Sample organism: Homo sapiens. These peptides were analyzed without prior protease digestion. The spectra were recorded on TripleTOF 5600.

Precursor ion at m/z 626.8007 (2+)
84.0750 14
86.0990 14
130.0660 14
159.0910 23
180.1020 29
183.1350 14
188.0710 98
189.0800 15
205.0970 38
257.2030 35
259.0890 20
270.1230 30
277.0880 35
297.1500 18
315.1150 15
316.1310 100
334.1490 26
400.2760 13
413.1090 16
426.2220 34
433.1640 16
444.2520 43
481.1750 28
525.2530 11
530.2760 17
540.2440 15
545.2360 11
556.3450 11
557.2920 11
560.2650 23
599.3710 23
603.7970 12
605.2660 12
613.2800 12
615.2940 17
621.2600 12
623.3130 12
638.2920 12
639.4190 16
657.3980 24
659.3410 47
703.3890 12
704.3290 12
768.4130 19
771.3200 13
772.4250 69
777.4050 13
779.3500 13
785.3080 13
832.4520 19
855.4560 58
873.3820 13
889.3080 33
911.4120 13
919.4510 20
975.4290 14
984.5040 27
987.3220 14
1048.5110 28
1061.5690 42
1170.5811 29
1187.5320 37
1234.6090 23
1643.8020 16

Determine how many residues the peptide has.
Its length is 10 residues.

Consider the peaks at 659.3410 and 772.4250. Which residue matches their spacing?
The difference is 113.0840, which corresponds to leucine or isoleucine (L/I), residue mass 113.0841.

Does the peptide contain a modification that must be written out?
Yes (oxidation on M8).

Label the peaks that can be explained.
86.0990 -> imm L/I; 159.0910 -> imm W; 205.0970 -> y1; 316.1310 -> y2-H2O; 444.2520 -> b4; 481.1750 -> y3; 659.3410 -> b6; 772.4250 -> b7; 919.4510 -> b8; 984.5040 -> b9-CH4SO; 1048.5110 -> b9

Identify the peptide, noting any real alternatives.
SEKVSQLM[+15.9949]EW
Estimated confidence: 95%
Runners-up: nothing close